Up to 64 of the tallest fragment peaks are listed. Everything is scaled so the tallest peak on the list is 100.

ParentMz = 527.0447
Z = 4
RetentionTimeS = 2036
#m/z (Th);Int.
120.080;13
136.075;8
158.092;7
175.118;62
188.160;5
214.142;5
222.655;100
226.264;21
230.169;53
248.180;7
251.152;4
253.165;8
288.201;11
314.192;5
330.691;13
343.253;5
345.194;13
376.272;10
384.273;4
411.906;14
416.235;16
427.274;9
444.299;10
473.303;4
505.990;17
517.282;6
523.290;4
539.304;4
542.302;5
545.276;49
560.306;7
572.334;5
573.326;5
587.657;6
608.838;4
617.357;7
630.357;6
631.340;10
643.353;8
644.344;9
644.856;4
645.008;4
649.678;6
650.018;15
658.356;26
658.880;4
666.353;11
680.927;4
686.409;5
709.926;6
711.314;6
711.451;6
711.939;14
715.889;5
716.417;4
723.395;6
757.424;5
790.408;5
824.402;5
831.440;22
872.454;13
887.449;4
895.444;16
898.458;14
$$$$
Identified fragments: 175.12 (y(1) +R), 444.30 (y(3) +LR), 222.66 (y(3)²⁺), 330.69 (y(5)²⁺ +TD), 617.36 (y(8)²⁺ +K[TMT6plex]SE), 411.91 (y(8)³⁺), 587.66 (y(13)³⁺), 345.19 (b(1) +[TMT6plex]-D), 416.24 (b(2) +A), 545.28 (b(3) +E), 658.36 (b(4) +L), 757.42 (b(5) +V), 872.45 (b(6) +D), 658.88 (b(8)²⁺ +K[TMT6plex]S), 723.40 (b(9)²⁺ +E), 831.44 (b(11)²⁺ +TD), 644.34 (b(13)³⁺ +LR), 158.09 (y(1)-NH3), 314.19 (y(2)-NH3), 427.27 (y(3)-NH3), 214.14 (y(3)-NH3²⁺), 542.30 (y(4)-NH3), 643.35 (y(5)-NH3), 608.84 (y(8)-NH3²⁺), 666.35 (y(9)-NH3²⁺), 715.89 (y(10)-NH3²⁺), 517.28 (a(3)), 230.17 (cleaved tag)
First choice: [TMT6plex]-DAELVDK[TMT6plex]SETDLRR
Estimated confidence: 0.99
Modified residues: a TMT 6/10/11-plex tag on the N-terminus and a TMT 6/10/11-plex tag on K7
Chemical formula: C83[13C]8H155N23[15N]2O31
Bond coverage: 10 of 13
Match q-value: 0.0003
Protein match: Chromodomain-helicase-DNA-binding protein 1 (CHD1, O14646)
Residues: 1154-1167
Residues whose order the peaks leave open: K7-S8, T10-D11, L12-R13

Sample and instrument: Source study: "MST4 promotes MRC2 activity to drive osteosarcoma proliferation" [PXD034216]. Derived from Homo sapiens. Recorded for this sample: strain: SaOS-2; material: osteosarcoma cells; tmt mix: MST4 overexpression and empty vector control, three replicates each. For digestion, trypsin was used. Acquisition details: instrument Orbitrap Fusion, fragmentation HCD.